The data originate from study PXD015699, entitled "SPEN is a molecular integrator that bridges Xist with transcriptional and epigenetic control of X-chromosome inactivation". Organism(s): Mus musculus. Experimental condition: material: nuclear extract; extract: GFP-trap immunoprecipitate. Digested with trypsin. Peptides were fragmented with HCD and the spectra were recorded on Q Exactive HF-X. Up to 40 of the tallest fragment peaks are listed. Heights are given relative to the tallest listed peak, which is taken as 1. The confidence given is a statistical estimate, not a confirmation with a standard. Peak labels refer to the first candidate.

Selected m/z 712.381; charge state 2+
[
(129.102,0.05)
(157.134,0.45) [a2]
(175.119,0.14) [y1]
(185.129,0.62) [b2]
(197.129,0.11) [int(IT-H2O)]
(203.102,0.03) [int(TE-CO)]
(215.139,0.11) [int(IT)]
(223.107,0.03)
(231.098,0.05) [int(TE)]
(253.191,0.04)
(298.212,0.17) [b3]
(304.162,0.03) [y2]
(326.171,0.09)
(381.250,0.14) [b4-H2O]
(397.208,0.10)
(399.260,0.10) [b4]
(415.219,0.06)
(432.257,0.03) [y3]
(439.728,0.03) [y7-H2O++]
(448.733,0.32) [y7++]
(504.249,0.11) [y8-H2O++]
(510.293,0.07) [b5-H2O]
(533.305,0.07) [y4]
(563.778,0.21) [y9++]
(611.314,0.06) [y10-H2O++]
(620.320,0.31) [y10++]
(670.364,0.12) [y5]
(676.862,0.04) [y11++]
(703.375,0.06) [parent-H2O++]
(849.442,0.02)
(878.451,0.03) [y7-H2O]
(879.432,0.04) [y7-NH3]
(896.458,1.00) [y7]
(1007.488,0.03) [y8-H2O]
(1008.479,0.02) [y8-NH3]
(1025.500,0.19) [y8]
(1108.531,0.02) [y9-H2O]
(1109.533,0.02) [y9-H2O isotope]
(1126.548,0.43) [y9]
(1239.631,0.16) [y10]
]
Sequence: AIITEPEHTKER
Conf.: 99%
Molecular formula: C61H102N18O21
Matched intensity: 93%
Source protein: Protein RCC2 (Rcc2, Q8BK67)
Residues: 81-92
Protein's organism: Mus musculus
Observed mass: 1422.747 Da
Peptide ends: one end was not made by the enzyme